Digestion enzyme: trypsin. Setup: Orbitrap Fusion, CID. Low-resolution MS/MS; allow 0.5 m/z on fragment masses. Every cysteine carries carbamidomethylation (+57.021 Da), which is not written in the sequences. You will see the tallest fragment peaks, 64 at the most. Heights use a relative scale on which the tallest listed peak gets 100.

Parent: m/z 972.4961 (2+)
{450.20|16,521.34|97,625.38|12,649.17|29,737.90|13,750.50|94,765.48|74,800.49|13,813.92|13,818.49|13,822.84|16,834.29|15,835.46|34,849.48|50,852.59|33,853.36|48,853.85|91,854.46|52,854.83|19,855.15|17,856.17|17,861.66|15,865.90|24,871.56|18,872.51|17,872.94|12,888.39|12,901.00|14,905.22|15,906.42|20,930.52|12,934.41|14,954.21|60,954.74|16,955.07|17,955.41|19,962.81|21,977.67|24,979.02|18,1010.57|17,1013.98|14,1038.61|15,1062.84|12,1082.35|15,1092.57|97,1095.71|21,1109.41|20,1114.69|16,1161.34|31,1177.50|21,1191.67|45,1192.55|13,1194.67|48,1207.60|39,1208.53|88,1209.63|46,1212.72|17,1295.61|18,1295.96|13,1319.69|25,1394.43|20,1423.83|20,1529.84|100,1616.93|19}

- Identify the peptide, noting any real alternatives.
  NVNSPIQVDQVTQAQFR
Assignment confidence: high, 99%

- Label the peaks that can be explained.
  y3: 450.20
y4: 521.34
b6: 625.38
y6: 750.50
y13^2: 765.48
b8-NH3: 835.46
y7: 849.48
b8: 852.59
y15^2: 865.90
y8: 977.67
y9: 1092.57
b10: 1095.71
y10: 1191.67
y10 isotope: 1192.55
b11: 1194.67
b12: 1295.61
y11: 1319.69
b13: 1423.83
y13: 1529.84
y14: 1616.93

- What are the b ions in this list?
  b6, b8, b10, b11, b12 and b13.

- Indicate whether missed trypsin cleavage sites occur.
  The peptide contains none.